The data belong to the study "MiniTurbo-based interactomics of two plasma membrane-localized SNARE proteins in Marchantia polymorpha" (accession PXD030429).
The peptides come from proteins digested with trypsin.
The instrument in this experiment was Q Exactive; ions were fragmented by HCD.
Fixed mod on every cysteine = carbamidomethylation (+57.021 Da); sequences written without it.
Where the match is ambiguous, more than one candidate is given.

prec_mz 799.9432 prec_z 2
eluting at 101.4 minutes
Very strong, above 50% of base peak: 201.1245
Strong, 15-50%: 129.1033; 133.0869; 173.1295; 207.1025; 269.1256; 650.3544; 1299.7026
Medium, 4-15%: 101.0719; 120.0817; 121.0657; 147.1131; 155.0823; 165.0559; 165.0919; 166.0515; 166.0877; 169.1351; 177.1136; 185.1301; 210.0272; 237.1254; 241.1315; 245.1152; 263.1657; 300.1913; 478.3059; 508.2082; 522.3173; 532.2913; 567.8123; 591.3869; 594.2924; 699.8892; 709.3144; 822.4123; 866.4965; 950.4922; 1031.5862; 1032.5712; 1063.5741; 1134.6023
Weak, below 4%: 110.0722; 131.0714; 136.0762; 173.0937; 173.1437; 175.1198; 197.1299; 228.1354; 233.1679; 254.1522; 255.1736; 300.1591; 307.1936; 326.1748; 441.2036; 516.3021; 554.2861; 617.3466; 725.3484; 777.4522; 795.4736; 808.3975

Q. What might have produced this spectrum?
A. {"TVVPGNPLDDIKLAF": "99%"}

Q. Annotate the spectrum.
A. 120.0817: imm(F); 155.0823: PG internal; 166.0877: y1; 169.1351: VP-CO internal; 173.1295: a2; 185.1301: LA internal; 197.1299: VP internal; 201.1245: b2; 237.1254: y2; 254.1522: VPG internal; 269.1256: PGN internal; 300.1913: b3; 326.1748: PLD internal; 441.2036: PLDD internal; 478.3059: y4; 516.3021: y9++; 554.2861: PLDDI internal; 591.3869: y5; 594.2924: PGNPLD internal; 650.3544: y12++; 699.8892: y13++; 1031.5862: y9; 1299.7026: y12

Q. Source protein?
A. Geranylgeranyl diphosphate reductase, chloroplastic (Mp_4g20130, A0AAF6BBV5), residues 492 to 506.